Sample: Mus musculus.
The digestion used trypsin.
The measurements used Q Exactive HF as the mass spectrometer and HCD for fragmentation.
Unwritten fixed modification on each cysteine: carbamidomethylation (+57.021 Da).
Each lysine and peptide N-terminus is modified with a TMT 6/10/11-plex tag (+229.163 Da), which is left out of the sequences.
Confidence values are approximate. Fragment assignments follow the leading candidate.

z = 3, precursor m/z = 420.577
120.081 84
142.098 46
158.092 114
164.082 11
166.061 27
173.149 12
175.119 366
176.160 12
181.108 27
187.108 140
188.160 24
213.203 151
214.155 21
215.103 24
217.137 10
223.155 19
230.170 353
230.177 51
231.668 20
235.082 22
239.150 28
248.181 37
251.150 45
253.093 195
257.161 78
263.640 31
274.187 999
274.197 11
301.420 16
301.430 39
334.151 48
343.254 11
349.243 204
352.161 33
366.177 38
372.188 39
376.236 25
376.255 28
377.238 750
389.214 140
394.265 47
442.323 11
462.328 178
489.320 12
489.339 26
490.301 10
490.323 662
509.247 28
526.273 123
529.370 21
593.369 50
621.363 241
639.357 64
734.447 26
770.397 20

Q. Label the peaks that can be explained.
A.
* 274.187 = y2
* 377.238 = b1
* 490.323 = b2
* 175.119 = y1
* 230.170 = intact tag
* 621.363 = b3
* 349.243 = a1
* 253.093 = internal HD
* 462.328 = a2
* 187.108 = internal DV-CO
* 389.214 = y3
* 526.273 = y4
* 158.092 = y1-NH3
* 120.081 = immonium F
* 257.161 = y2-NH3
* 639.357 = y5
* 593.369 = a3
* 251.150 = internal LH
* 372.188 = y3-NH3
* 366.177 = internal LHD
* 352.161 = internal HDV
* 263.640 = y4++
* 509.247 = y4-NH3
* 734.447 = b4
* 215.103 = internal DV
* 770.397 = y6
* 223.155 = internal LH-CO

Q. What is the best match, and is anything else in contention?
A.
- FIMLHDVR (0.99)

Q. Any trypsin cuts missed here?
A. There are none.